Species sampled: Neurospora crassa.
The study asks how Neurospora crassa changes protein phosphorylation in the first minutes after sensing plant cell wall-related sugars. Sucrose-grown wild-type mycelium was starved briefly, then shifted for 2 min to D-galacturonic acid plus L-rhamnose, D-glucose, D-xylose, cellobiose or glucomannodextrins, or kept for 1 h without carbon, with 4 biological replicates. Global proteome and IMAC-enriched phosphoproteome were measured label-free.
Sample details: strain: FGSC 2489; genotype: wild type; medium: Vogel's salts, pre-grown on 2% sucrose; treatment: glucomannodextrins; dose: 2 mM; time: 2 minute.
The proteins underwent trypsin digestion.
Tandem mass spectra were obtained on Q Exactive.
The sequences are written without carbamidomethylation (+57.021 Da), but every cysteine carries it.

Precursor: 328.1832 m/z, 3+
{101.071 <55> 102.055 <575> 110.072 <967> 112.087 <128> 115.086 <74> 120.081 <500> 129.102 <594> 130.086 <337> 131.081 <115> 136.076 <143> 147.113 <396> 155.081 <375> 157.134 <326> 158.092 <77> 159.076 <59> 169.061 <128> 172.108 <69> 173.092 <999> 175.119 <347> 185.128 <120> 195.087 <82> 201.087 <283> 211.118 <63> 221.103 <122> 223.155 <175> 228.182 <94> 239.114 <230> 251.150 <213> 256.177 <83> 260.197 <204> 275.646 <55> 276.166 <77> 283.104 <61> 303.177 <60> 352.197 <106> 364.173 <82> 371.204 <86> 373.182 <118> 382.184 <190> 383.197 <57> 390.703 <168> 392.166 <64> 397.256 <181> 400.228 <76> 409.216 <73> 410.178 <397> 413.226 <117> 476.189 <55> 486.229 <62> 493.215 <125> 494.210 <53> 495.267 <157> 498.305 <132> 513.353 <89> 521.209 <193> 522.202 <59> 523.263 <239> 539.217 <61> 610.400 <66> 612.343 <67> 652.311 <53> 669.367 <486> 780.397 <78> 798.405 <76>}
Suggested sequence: IAEGNTHIK
Confidence: firm
Modifications: none | Molecular formula: C42H71N13O14 | Share of listed intensity explained: 44% | Backbone bonds with an ion: 7 of 8
Marked peaks:
- y1, 147.113
- y2, 260.197
- y3, 397.256
- y4, 498.305
- y5, 612.343
- y6, 669.367
- y7, 798.405
- b2, 185.128
- y1-18, 129.102
- y1-17, 130.086
- y7-18, 780.397
- y7-18^2, 390.703
- a2, 157.134
- THI internal, 352.197
- GNTH internal, 410.178
- Imm-E, 102.055
- Imm-H, 110.072